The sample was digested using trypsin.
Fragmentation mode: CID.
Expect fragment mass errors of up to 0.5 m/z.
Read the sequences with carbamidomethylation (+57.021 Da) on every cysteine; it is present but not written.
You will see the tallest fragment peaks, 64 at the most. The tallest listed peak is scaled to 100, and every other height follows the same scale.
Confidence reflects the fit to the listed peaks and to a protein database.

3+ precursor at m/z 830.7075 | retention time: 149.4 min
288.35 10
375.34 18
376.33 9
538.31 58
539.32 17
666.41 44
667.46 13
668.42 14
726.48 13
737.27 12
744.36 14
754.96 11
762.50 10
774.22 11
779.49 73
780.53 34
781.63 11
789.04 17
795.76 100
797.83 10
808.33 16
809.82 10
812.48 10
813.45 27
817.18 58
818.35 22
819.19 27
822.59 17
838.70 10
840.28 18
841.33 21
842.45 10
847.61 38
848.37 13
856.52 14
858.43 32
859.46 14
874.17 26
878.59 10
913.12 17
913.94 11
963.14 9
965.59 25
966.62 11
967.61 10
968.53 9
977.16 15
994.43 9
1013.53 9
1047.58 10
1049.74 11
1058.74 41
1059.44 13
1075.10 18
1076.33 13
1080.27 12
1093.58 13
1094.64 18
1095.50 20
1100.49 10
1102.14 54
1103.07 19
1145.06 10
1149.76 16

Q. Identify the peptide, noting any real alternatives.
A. SNTYDYNPYDYESVLQYSLR (0.99)

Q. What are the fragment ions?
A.
288.35	y(2)
375.34	y(3)
538.31	y(4)
539.32	y(4) isotope
666.41	y(5)
667.46	y(5) isotope
744.36	b(6)
762.50	y(6)-NH3
779.49	y(6)
780.53	y(6) isotope
817.18	y(13)^2
841.33	b(7)-NH3
842.45	b(7)-NH3 isotope
847.61	b(14)-H2O^2
856.52	b(14)^2
858.43	b(7)
859.46	b(7) isotope
874.17	y(14)^2
878.59	y(7)
913.12	b(15)^2
965.59	y(8)
966.62	y(8) isotope
977.16	b(16)^2
1058.74	b(17)^2
1094.64	y(9)
1100.49	b(9)-H2O
1102.14	b(18)^2
1145.06	y(18)^2

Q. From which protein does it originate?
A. Metalloendopeptidase (A0A8W8NU00), residues 261 to 280 (other genes whose proteins hold it: 1).

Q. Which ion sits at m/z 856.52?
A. The peak at m/z 856.52 is b(14)^2: the first 14 residues (SNTYDYNPYDYESV), charge 2+.

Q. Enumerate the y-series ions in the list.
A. y2, y3, y4, y5, y6, y7, y8, y9, y13, y14 and y18.